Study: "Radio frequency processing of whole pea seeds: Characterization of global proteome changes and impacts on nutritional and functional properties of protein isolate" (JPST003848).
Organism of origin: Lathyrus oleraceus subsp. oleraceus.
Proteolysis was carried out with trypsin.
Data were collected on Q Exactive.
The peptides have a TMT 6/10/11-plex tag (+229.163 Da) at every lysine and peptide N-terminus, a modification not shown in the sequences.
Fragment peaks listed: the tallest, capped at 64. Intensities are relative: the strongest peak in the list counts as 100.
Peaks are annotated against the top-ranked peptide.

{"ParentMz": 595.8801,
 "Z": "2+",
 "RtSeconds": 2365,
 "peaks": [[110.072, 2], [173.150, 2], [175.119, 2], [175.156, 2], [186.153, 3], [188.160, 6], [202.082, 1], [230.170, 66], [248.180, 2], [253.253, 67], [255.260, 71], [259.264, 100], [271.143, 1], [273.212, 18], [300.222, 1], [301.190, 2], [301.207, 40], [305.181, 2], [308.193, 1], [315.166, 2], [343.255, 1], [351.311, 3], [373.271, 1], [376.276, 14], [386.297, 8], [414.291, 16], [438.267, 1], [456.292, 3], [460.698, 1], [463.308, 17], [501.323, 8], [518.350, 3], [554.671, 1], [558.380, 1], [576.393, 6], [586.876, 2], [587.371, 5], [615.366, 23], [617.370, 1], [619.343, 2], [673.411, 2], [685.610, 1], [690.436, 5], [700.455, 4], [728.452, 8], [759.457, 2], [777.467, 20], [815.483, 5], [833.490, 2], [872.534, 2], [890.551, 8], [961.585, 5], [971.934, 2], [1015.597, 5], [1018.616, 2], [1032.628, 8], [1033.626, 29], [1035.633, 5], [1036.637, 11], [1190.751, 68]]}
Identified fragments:
mz,ion
230.170,intact tag
273.212,a1
301.207,b1
315.166,internal ISN
376.276,y1
386.297,a2
414.291,b2
463.308,y2
501.323,b3
558.380,y3-H2O
576.393,y3
586.876,precursor-H2O++
587.371,precursor-NH3++
615.366,b4
673.411,y4-NH3
690.436,y4
700.455,a5
728.452,b5
759.457,y5-H2O
777.467,y5
815.483,b6
872.534,y6-H2O
890.551,y6
1190.751,precursor
Leading candidate: AISNLSK
Conf.: 98%
Lower-ranked matches: none
Theoretical neutral mass: 1189.7436 Da; Share of listed intensity explained: 50%; Precursor neutral mass: 1189.746 Da; Residues the ladder does not order: none